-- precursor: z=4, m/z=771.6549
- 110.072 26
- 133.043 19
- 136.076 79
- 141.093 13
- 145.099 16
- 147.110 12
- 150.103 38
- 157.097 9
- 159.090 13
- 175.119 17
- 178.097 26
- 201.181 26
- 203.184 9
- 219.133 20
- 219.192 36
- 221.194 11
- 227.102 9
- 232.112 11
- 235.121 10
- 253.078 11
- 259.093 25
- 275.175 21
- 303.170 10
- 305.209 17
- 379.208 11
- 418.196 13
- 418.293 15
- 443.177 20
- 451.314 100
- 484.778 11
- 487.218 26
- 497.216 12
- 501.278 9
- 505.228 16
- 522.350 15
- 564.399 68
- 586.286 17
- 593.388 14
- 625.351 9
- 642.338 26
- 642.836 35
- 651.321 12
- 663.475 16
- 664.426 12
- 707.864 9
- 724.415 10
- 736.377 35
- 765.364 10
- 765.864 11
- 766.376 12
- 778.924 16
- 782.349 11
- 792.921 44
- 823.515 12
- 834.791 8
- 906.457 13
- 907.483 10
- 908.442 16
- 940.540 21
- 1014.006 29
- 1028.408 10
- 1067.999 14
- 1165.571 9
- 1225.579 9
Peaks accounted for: 451.314 -> y1 +K[+304.2054]; 564.399 -> y2 +I; 663.475 -> y3 +V; 823.515 -> y4 +C[+57.0215]; 418.293 -> b1 +[+304.2054]-L; 907.483 -> b5; 651.321 -> b8++ +QEH; 707.864 -> b9++ +L; 736.377 -> b10++ +G; 792.921 -> b11++ +I; 1014.006 -> b15++; 443.177 -> int(PETD); 110.072 -> imm. H; 133.043 -> imm. C(cam); 136.076 -> imm. Y
Possible sequences:
- [+304.2054]-LM[+15.9949]NLDQEHLGIPETDYAC[+57.0215]VIK[+304.2054] (99%)
Mods: an iTRAQ 8-plex tag on the N-terminus, oxidation on M2, carbamidomethylation on C18 and an iTRAQ 8-plex tag on K21
Formula: C121[13C]14H219N33[15N]2O42S2
Precursor mass error: -0.8 ppm
Bonds covered: 11 of 20
Precursor neutral mass: 3082.590 Da

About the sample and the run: The sample was prepared from Penaeus vannamei. Experimental condition: material: hepatopancreas; treatment: white spot syndrome virus infection; time: 12 h post infection. The enzyme used for digestion was trypsin. Instrument of acquisition: Q Exactive HF.